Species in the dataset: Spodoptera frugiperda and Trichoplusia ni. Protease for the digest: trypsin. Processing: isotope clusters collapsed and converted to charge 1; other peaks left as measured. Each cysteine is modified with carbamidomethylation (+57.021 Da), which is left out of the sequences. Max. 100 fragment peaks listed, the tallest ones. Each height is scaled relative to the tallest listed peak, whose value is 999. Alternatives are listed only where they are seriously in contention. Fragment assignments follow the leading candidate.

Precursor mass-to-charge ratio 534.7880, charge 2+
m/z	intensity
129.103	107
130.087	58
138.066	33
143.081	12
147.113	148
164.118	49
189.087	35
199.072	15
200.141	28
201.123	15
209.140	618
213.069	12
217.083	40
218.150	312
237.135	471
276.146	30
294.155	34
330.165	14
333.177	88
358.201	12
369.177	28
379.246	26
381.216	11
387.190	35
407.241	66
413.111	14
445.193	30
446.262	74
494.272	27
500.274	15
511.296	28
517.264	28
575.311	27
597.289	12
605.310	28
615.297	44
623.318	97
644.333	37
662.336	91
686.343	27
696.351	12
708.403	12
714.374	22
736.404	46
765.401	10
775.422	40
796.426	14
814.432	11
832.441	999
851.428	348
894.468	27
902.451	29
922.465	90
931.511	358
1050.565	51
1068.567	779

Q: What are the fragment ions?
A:
147.113	y1
218.150	y2
333.177	y3
446.262	y4
575.311	y5
662.336	y6
775.422	y7
832.441	y8
931.511	y9
237.135	b2
294.155	b3
407.241	b4
494.272	b5
623.318	b6
736.404	b7
851.428	b8
922.465	b9
129.103	y1-H2O
130.087	y1-NH3
200.141	y2-H2O
201.123	y2-NH3
644.333	y6-H2O
814.432	y8-H2O
276.146	b3-H2O
605.310	b6-H2O
209.140	a2
379.246	a4
708.403	a7
894.468	a9
1068.567	parent
189.087	SE-CO internal
199.072	SE-H2O internal
217.083	SE internal
330.165	LSE internal
387.190	GLSE internal
445.193	SELD internal

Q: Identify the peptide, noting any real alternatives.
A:
1. HVGLSELDAK (99%)

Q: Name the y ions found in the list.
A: y1, y2, y3, y4, y5, y6, y7, y8 and y9.